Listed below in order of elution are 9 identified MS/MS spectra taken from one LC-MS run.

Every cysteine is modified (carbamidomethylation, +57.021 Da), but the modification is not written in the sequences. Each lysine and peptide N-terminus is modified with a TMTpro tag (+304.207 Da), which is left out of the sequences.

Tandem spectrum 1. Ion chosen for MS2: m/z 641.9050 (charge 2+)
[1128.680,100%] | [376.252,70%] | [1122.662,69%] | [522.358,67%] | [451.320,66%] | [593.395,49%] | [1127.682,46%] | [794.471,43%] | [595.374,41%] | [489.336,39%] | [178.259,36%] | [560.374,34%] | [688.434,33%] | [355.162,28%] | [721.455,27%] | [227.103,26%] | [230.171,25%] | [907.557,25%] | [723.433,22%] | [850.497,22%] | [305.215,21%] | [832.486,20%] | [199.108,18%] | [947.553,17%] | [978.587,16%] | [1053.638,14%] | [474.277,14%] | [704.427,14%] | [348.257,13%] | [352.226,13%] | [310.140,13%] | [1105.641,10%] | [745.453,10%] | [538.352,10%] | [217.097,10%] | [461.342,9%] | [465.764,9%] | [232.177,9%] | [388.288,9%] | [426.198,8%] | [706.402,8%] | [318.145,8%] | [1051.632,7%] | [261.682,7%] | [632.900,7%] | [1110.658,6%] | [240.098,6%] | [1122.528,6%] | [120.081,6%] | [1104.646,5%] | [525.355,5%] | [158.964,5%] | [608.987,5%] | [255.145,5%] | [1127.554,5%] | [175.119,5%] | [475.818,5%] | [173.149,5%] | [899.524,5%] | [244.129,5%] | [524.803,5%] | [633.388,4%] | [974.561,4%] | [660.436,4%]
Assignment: AIAQGSK
Conf.: 0.99
Also possible: none close
Formula: C44[13C]14H101N11[15N]4O16
Taxon: Mus musculus
Fragment annotation: whole tag at 305.215, a1 at 348.257, b1 at 376.252, y1 at 451.320, a2 at 461.342, b2 at 489.336, y2 at 538.352, b3 at 560.374, y3 at 595.374, precursor-H2O^2+ at 632.900, precursor-NH3^2+ at 633.388, a4 at 660.436, b4 at 688.434, y4-NH3 at 706.402, y4 at 723.433, b5 at 745.453, y5 at 794.471, b6 at 832.486, y6 at 907.557

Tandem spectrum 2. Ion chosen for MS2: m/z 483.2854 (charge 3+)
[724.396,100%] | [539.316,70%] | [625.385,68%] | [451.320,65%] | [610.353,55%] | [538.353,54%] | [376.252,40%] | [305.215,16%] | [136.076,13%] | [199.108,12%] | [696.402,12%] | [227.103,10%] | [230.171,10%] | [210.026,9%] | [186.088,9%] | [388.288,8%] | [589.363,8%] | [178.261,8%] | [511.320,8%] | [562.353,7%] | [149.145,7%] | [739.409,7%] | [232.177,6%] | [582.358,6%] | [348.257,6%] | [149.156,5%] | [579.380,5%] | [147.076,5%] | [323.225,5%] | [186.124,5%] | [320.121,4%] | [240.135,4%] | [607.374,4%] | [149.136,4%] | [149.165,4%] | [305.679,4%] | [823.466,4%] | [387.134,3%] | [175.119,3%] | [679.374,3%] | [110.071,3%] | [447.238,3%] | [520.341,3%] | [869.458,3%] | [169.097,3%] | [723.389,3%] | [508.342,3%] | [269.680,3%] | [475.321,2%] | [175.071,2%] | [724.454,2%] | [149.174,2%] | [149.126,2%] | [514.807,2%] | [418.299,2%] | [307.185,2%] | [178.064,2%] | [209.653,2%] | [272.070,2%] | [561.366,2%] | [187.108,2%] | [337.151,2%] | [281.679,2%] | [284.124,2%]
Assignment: AYANVSSK
Conf.: 0.99
Also possible: none close
Formula: C52[13C]14H108N12[15N]4O19
Taxon: Mus musculus
Fragment annotation: imm Y at 136.076, internal SS-CO at 147.076, internal VS-H2O at 169.097, internal SS at 175.071, internal AN at 186.088, internal VS at 187.108, y2^2+ at 269.680, whole tag at 305.215, a1 at 348.257, b1 at 376.252, y1 at 451.320, a2 at 511.320, y2-H2O at 520.341, y2 at 538.353, b2 at 539.316, a3 at 582.358, y3-H2O at 607.374, b3 at 610.353, y3 at 625.385, a4 at 696.402, b4 at 724.396, y4 at 724.454, b5 at 823.466

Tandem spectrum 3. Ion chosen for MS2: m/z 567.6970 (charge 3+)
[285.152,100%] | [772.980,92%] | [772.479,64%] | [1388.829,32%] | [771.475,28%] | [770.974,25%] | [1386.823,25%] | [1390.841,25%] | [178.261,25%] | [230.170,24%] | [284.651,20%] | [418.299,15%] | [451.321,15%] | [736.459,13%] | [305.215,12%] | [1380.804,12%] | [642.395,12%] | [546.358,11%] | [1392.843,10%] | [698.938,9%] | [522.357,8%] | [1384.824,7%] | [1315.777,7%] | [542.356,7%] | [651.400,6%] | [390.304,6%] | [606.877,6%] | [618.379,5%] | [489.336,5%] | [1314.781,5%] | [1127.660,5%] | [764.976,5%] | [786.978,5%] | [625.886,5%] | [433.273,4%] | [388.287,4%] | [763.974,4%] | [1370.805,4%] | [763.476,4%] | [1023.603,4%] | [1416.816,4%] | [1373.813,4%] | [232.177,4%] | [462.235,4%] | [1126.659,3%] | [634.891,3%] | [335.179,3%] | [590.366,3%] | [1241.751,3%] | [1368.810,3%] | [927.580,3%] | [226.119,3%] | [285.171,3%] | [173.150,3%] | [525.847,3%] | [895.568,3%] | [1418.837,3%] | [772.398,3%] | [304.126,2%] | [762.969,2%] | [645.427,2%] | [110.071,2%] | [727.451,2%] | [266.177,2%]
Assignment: LAEKEAK
Conf.: 0.90
Also possible: none close
Formula: C58[13C]21H136N12[15N]6O21
Taxon: Mus musculus
Fragment annotation: whole tag at 305.215, a1 at 390.304, b1 at 418.299, y1 at 451.321, b2 at 489.336, y2 at 522.357, b4^2+ at 525.847, y4^2+ at 542.356, b5^2+ at 590.366, y5^2+ at 606.877, b3 at 618.379, b6^2+ at 625.886, y6^2+ at 642.395, y3 at 651.400

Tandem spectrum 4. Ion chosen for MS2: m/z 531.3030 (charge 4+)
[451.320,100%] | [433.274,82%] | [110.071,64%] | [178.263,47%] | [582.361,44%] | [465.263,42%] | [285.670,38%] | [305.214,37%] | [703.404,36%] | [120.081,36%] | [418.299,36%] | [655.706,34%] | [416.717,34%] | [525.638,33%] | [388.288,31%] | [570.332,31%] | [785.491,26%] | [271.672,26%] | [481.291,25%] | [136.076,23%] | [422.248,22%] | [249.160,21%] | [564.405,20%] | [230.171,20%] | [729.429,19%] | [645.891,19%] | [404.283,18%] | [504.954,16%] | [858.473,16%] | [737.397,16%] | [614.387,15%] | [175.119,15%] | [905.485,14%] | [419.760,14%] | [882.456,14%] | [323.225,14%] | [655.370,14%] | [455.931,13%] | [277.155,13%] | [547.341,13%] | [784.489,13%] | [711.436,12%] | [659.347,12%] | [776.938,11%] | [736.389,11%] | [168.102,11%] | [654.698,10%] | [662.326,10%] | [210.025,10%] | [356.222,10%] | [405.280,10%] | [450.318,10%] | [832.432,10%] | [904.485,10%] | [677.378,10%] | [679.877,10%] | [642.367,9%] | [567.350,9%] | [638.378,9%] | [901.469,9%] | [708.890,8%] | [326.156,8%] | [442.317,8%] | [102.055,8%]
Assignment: QHFDKEFMK
Conf.: 0.99
Also possible: none close
Formula: C79[13C]21H155N17[15N]6O24S
Taxon: Mus musculus
Fragment annotation: imm E at 102.055, imm H at 110.071, imm F at 120.081, b2-NH3^2+ at 277.155, b2^2+ at 285.670, whole tag at 305.214, a1 at 405.280, b4^2+ at 416.717, b5^3+ at 422.248, b1 at 433.274, y1 at 451.320, b6^3+ at 465.263, b2 at 570.332, y2 at 582.361, y5^2+ at 645.891, internal DKE at 677.378, y6^2+ at 703.404, y3 at 729.429, y7^2+ at 776.938, b4 at 832.432, y4 at 858.473

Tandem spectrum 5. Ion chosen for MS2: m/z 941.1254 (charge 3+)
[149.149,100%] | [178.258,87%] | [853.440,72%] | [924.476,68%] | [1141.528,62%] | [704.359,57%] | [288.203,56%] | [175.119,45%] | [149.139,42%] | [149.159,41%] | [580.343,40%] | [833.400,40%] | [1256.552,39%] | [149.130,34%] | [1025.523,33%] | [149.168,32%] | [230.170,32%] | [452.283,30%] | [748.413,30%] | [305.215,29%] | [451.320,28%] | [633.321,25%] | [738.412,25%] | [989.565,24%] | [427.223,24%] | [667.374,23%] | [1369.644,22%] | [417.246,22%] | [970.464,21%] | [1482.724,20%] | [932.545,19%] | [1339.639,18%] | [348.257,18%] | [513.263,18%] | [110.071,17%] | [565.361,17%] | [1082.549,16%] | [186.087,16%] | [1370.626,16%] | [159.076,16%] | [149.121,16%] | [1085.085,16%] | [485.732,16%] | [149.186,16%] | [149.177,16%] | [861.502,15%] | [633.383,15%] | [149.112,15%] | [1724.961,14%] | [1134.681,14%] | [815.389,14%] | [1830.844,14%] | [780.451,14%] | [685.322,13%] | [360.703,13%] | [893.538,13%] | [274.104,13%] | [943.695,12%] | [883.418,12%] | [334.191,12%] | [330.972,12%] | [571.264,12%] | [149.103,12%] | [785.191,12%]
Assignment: FQSADATGQELLDGNHEASEEIR
Conf.: 0.99
Also possible: none close
Formula: C112[13C]7H186N32[15N]2O45
Taxon: Mus musculus
Fragment annotation: imm H at 110.071, internal SA at 159.076, y1 at 175.119, internal GQ at 186.087, internal SAD at 274.104, y2 at 288.203, whole tag at 305.215, y3 at 417.246, b1 at 452.283, y8^2+ at 485.732, y10^2+ at 571.264, b2 at 580.343, y5 at 633.321, b3 at 667.374, y12^2+ at 685.322, y6 at 704.359, b4 at 738.412, y7-H2O at 815.389, y7 at 833.400, b5 at 853.440, b6 at 924.476, y8 at 970.464, b7 at 1025.523, b8 at 1082.549, y10 at 1141.528, y11 at 1256.552, b10 at 1339.639, y12 at 1369.644, y13 at 1482.724

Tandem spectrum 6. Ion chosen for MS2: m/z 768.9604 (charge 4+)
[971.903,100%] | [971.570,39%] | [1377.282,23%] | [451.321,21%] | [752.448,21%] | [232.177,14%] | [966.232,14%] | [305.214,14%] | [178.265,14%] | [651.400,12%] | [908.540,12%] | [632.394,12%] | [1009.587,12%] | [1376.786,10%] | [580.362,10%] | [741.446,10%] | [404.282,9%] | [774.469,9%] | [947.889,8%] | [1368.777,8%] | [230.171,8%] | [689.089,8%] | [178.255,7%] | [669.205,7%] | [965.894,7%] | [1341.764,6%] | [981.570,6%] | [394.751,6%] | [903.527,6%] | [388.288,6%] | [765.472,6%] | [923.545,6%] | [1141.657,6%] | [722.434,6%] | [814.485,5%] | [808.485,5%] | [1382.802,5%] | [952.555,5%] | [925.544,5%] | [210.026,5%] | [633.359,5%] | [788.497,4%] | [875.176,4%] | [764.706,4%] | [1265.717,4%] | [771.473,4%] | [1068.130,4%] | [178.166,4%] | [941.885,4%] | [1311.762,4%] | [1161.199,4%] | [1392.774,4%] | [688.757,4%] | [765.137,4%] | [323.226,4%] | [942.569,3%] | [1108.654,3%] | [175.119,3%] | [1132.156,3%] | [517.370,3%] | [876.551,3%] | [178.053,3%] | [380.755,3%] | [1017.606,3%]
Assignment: VLDRPGPPEGPLKVTGVTAEK
Conf.: 0.99
Also possible: none close
Formula: C120[13C]21H237N29[15N]6O39
Taxon: Mus musculus
Fragment annotation: whole tag at 305.214, b4^2+ at 394.751, b1 at 404.282, y1 at 451.321, b2 at 517.370, y2 at 580.362, b3 at 632.394, b9^2+ at 633.359, y3 at 651.400, b14^3+ at 688.757, b14^3+ 13C at 689.089, b15^3+ at 722.434, b16^3+ at 741.446, y4 at 752.448, precursor-NH3^4+ at 764.706, b4-NH3 at 771.473, b17^3+ at 774.469, b4 at 788.497, y18^3+ at 814.485, y6 at 908.540, b6-NH3 at 925.544, b6 at 942.569, y7 at 1009.587, y14^2+ at 1017.606, y8 at 1108.654, b17^2+ at 1161.199, b9 at 1265.717, b20^2+ at 1311.762

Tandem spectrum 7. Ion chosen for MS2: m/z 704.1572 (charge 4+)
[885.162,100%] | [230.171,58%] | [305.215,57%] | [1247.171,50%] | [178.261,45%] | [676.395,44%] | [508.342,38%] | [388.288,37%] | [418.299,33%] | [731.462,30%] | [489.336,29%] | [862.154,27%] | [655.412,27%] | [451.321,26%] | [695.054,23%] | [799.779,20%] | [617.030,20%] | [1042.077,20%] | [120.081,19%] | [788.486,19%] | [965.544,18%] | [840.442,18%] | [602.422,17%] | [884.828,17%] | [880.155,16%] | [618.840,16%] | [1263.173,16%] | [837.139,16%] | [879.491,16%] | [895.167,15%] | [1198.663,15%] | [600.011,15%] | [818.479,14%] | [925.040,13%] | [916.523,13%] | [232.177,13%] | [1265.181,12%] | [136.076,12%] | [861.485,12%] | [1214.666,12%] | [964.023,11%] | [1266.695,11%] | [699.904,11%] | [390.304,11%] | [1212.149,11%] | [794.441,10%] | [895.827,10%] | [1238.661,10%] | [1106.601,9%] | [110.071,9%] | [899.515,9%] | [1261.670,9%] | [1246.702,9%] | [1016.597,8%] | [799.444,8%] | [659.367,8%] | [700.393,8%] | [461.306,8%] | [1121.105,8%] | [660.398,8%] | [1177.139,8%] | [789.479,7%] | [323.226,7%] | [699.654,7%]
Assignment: LALEGVEKERDFYFGK
Conf.: 0.99
Also possible: none close
Formula: C112[13C]21H208N24[15N]6O35
Taxon: Mus musculus
Fragment annotation: imm F at 120.081, imm Y at 136.076, whole tag at 305.215, a1 at 390.304, b1 at 418.299, y1 at 451.321, b2 at 489.336, y2 at 508.342, y9^3+ at 600.011, b3 at 602.422, b11^3+ at 617.030, y7^2+ at 618.840, y3 at 655.412, y12^3+ at 695.054, precursor-H2O^4+ at 699.654, precursor-NH3^4+ at 699.904, b4 at 731.462, b5 at 788.486, b9^2+ at 789.479, y15^3+ at 799.444, y15^3+ 13C at 799.779, y4 at 818.479, y9^2+ at 899.515, b11-NH3^2+ at 916.523, b11^2+ at 925.040, y5 at 965.544, b7 at 1016.597, y12^2+ at 1042.077, y13^2+ at 1106.601, y15^2+ at 1198.663

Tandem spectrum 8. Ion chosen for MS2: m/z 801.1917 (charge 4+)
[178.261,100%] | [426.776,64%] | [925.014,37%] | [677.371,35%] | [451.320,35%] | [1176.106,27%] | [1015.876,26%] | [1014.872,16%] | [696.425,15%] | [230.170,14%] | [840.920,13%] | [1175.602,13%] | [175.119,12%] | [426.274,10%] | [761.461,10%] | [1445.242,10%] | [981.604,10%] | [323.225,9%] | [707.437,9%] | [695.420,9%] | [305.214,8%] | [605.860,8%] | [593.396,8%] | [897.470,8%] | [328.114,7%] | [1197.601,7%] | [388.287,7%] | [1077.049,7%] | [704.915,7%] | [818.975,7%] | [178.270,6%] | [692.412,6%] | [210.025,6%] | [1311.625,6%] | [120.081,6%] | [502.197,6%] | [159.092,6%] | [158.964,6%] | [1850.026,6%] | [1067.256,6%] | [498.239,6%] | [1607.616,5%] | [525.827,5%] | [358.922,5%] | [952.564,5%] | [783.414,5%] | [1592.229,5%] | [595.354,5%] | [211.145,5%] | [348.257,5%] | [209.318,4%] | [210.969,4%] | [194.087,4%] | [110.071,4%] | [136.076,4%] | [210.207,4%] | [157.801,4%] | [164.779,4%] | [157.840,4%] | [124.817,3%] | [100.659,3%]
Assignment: KDPTGMDPDDIWQLSSSLKR
Conf.: 0.90
Also possible: none close
Formula: C122[13C]21H232N30[15N]6O43S
Taxon: Mus musculus
Fragment annotation: imm W at 159.092, y1 at 175.119, whole tag at 305.214, internal DPD at 328.114, b2^2+ at 426.776, internal PTGMD at 502.197, b4^2+ at 525.827, b7^2+ at 677.371, y9^2+ at 704.915, y10^2+ at 761.461, b9^2+ at 783.414, y11^2+ at 818.975, b10^2+ at 840.920, b11^2+ at 897.470, y13^2+ at 925.014, y6 at 981.604, y18^2+ at 1175.602, y18^2+ 13C at 1176.106

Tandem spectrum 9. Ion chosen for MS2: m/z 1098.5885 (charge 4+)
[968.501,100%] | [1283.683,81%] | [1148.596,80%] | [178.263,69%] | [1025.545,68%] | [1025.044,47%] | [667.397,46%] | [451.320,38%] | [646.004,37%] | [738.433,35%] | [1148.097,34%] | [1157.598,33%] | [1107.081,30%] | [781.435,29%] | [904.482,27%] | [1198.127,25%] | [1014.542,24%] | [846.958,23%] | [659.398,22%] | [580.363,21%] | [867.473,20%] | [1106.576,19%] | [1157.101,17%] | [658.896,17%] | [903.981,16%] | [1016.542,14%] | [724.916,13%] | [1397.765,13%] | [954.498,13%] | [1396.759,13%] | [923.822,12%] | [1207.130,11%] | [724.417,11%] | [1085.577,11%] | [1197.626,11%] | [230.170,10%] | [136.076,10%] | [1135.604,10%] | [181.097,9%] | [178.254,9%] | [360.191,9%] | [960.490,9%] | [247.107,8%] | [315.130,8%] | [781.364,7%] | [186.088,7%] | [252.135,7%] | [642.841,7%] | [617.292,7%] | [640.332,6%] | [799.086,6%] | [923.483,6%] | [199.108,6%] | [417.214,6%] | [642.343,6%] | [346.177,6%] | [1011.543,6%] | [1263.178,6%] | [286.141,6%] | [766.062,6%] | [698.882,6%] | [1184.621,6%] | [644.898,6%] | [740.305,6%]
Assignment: LGTIRPSSTVMNMNEIYTVLGQGEVLPTAFEASEK
Conf.: 0.99
Also possible: none close
Formula: C181[13C]14H318N44[15N]4O61S2
Taxon: Mus musculus
Fragment annotation: imm Y at 136.076, internal PT-H2O at 181.097, internal GQ at 186.088, internal PT at 199.108, internal GEV at 286.141, internal QGE at 315.130, internal PTAF at 417.214, y1 at 451.320, y2 at 580.363, internal PTAFEA at 617.292, y9^2+ at 642.343, y9^2+ 13C at 642.841, b10^2+ at 658.896, b10^2+ 13C at 659.398, y3 at 667.397, y10^2+ at 698.882, b11^2+ at 724.417, b11^2+ 13C at 724.916, y4 at 738.433, b12^2+ at 781.435, b13^2+ at 846.958, y5 at 867.473, b14^2+ at 903.981, b14^2+ 13C at 904.482, b15^2+ at 968.501, y6 at 1014.542, b16^2+ at 1025.044, b16^2+ 13C at 1025.545, y7 at 1085.577, b17^2+ at 1106.576, b17^2+ 13C at 1107.081, b18-H2O^2+ at 1148.097, b18-NH3^2+ at 1148.596, b18^2+ at 1157.101, b18^2+ 13C at 1157.598, b19-H2O^2+ at 1197.626, b19-NH3^2+ at 1198.127, b20^2+ at 1263.178, y9 at 1283.683, y10 at 1396.759, y10 13C at 1397.765

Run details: The sample under study is from Mus musculus. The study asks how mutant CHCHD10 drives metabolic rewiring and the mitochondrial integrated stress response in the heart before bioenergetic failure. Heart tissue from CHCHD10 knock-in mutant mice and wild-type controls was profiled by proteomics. The proteins were cleaved with trypsin. Run on Orbitrap Fusion Lumos, fragmented with HCD.